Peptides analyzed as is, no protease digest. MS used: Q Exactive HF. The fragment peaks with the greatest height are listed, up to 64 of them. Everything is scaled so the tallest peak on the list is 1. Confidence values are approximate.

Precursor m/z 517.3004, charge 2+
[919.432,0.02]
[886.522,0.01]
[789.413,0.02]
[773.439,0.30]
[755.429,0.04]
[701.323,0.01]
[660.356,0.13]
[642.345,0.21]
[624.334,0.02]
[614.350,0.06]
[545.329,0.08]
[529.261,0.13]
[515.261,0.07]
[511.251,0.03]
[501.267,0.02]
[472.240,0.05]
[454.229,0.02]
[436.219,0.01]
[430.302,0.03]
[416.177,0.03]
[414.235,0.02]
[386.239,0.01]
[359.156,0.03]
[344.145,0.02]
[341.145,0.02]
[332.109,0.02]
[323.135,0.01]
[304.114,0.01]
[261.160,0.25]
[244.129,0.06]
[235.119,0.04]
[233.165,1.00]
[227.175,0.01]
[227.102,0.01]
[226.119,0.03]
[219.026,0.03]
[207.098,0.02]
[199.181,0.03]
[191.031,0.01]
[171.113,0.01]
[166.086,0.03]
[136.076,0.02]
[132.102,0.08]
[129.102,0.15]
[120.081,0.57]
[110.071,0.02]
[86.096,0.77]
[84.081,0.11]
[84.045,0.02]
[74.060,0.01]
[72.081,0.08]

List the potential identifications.
FIIDDKGIL
Probability correct: 98%

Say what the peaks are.
y(1) +L 132.102; y(4) +KGI 430.302; y(5) +D 545.329; y(6) +D 660.356; y(7) +I 773.439; y(8) +I 886.522; b(2) +FI 261.160; b(7) 789.413; y(2)-H2O 227.175; y(6)-H2O 642.345; y(7)-H2O 755.429; a(2) 233.165; int(GI) 171.113; int(DK) 244.129; int(IDD) 344.145; int(DDK) 359.156; int(DKGI) 414.235; int(DDKG) 416.177; int(IDDK) 472.240; K-NH3 immonium 84.081; L/I immonium 86.096; F immonium 120.081

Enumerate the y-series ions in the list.
y1, y4, y5, y6, y7 and y8.

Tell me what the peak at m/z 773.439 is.
Identity of m/z 773.439: y(7) - the last 7 residues (IDDKGIL), charge 1+.

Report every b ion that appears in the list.
b2 and b7.